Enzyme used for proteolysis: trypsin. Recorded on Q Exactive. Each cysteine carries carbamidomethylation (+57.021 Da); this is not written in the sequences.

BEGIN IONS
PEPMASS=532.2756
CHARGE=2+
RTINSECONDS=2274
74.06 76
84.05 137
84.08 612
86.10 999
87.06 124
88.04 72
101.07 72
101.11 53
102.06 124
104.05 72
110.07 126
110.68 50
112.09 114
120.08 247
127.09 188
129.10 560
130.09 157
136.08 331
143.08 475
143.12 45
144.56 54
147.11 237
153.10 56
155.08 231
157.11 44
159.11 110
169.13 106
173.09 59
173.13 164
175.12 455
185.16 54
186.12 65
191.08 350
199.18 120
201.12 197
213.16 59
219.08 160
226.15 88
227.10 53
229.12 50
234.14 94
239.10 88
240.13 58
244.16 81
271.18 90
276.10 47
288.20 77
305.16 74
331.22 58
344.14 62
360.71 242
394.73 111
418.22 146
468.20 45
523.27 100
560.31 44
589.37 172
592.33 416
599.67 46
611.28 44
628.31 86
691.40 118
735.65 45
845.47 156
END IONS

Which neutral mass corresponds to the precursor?
1062.537 Da, calculated as (m/z − 1.00728) × 2.

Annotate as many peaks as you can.
immonium L/I at 86.10, immonium K-NH3 at 84.08, y_1-H2O at 129.10, y_6 at 592.33, a_2 at 191.08, y_1 at 147.11, b_2 at 219.08, y_1-NH3 at 130.09, y_9 at 845.47, y_7 at 691.40, y_8^2 at 394.73, prec-H2O^2 at 523.27, y_2 at 234.14, immonium T at 74.06, immonium M at 104.05, immonium K at 101.11, b_3 at 276.10

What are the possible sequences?
- SMGPVGSTLSK: 0.99

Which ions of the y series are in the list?
y1, y2, y6, y7, y8 and y9.

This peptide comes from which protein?
phosphoenolpyruvate carboxykinase (GTP) (pck2, A0A8C4DW15), residues 174 to 184.